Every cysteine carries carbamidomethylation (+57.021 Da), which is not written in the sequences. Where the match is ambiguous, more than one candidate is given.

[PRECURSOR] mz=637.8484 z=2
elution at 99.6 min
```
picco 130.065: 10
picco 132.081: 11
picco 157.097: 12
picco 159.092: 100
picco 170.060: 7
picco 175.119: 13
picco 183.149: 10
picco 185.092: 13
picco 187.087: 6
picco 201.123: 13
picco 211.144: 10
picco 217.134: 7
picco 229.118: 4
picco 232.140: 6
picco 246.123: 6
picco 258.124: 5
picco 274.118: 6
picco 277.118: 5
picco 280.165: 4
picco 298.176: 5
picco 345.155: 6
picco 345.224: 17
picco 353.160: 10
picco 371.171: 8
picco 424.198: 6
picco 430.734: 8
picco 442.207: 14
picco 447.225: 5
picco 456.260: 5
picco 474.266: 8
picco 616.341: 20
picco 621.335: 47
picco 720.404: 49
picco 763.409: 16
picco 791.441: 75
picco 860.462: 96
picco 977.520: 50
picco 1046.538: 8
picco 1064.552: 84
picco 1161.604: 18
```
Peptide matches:
#1 LPSWAVFEIGR [almost certain]
Mods: none
Elemental formula: C61H91N15O15
Theoretical neutral mass: 1273.6819 Da
Mass error: +0.3 ppm
Share of listed intensity explained: 75%
Bond coverage: 10 of 10
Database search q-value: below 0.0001
Protein match: PIFI-like Ig-like domain-containing protein (KK1_000227, A0A151SGV1)
Peaks accounted for: 159.092 imm(W) | 1064.552 y9 | 791.441 y7 | 977.520 y8 | 720.404 y6 | 621.335 y5 | 1161.604 y10 | 345.224 y3 | 442.207 PSWA internal | 175.119 y1 | 185.092 PS internal | 157.097 PS-CO internal | 183.149 a2 | 353.160 PSW-H2O internal | 211.144 b2 | 1046.538 y9-H2O | 474.266 y4 | 371.171 PSW internal | 274.118 SW internal | 232.140 y2 | 345.155 SWA internal | 246.123 SW-CO internal | 258.124 WA internal | 277.118 FE internal | 298.176 b3 | 456.260 y4-H2O | 447.225 AVFE internal | 280.165 b3-H2O

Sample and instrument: Sample source (organism): Cajanus cajan. Proteins were digested with trypsin. The mass spectrometer used for acquisition was Q Exactive HF.